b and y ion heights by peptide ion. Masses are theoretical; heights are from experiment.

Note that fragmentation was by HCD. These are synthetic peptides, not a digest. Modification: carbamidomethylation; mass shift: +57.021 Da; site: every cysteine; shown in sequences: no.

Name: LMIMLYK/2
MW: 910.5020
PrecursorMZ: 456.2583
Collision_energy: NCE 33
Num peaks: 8
147.113 54 y1
245.132 100 b2
310.176 78 y2
358.216 46 b3
423.260 39 y3
554.301 44 y4
667.385 87 y5
798.425 54 y6

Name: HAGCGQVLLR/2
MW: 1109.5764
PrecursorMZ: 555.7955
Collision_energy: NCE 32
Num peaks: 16
175.119 12 y1
209.103 75 b2
266.125 4 b3
288.203 3 y2
401.287 3 y3
426.155 3 b4
500.355 3 y4
611.235 3 b6
628.414 1 y5
685.436 10 y6
710.304 5 b7
823.388 4 b8
845.466 11 y7
902.488 100 y8
936.472 3 b9
973.525 67 y9

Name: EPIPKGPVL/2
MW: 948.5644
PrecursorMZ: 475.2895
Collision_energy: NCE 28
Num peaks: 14
132.102 51 y1
227.103 2 b2
231.170 4 y2
283.171 3 b5++
305.700 17 y6++
328.223 3 y3
340.187 1 b3
362.242 2 y7++
385.245 7 y4
410.768 2 y8++
513.340 8 y5
610.392 100 y6
723.476 8 y7
818.477 1 b8

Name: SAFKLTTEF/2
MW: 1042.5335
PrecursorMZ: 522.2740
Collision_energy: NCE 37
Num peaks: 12
159.076 26 b2
166.086 100 y1
295.129 3 y2
306.145 7 b3
396.177 1 y3
434.240 5 b4
547.324 17 b5
648.372 7 b6
738.403 7 y6
749.419 4 b7
878.462 2 b8
885.472 5 y7

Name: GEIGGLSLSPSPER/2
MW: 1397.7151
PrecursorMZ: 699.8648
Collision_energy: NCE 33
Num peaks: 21
175.119 16 y1
187.071 30 b2
300.155 11 b3
357.177 7 b4
401.214 13 y3
414.198 13 b5
488.246 4 y4
493.269 4 y9++
527.282 4 b6
550.291 1 y11++
585.299 74 y5
606.833 2 y12++
614.314 4 b7
672.331 87 y6
727.398 2 b8
785.415 40 y7
872.447 100 y8
985.531 14 y9
1042.553 28 y10
1099.574 68 y11
1212.658 8 y12

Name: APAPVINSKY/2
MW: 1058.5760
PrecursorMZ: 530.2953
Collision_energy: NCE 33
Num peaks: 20
169.097 100 b2
182.081 13 y1
240.134 33 b3
310.176 7 y2
337.187 2 b4
397.208 7 y3
410.732 63 y7++
436.255 4 b5
446.250 7 y8++
494.777 19 y9++
511.251 19 y4
549.340 3 b6
624.335 29 y5
663.382 2 b7
723.404 12 y6
750.414 2 b8
820.456 97 y7
878.509 2 b9
891.493 36 y8
988.546 4 y9

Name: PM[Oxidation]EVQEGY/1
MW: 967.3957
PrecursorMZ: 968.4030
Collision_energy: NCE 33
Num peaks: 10
182.081 3 y1
239.103 10 y2
245.095 62 b2
374.138 100 b3
473.206 60 b4
496.204 8 y4
595.272 3 y5
601.265 21 b5
730.308 12 b6
787.329 3 b7

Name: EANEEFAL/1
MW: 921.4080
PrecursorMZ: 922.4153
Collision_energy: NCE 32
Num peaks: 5
201.087 33 b2
315.130 53 b3
444.173 100 b4
573.215 43 b5
720.284 33 b6

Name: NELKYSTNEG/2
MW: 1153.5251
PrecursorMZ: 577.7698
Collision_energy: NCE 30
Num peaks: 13
205.082 8 y2
244.093 100 b2
319.125 12 y3
357.177 29 b3
540.254 7 b9++
648.335 5 b5
670.268 5 y6
735.367 4 b6
798.363 28 y7
836.415 18 b7
911.447 43 y8
950.458 16 b8
1040.490 5 y9

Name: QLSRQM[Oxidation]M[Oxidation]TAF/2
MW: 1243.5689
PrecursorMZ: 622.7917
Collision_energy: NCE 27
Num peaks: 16
166.086 58 y1
237.123 51 y2
242.150 43 b2
329.182 9 b3
338.171 14 y3
380.692 5 b6++
454.210 28 b7++
504.734 100 b8++
540.252 92 b9++
613.342 14 b5
760.377 22 b6
907.412 20 b7
916.402 11 y7
1003.434 72 y8
1008.460 18 b8
1079.497 15 b9

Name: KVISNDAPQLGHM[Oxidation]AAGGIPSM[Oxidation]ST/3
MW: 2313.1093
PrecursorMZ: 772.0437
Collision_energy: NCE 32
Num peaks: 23
120.066 7 y1
207.098 20 y2
228.171 6 b2
341.255 12 b3
354.133 15 y3
428.287 3 b4
441.165 9 y4
538.218 100 y5
542.330 2 b5
630.838 8 b12++
657.357 11 b6
704.356 14 b13++
728.394 13 b7
739.875 12 b14++
775.393 14 b15++
803.904 6 b16++
832.415 55 b17++
888.957 48 b18++
953.505 3 b9
980.999 2 b20++
1066.589 4 b10
1123.611 2 b11
1260.670 2 b12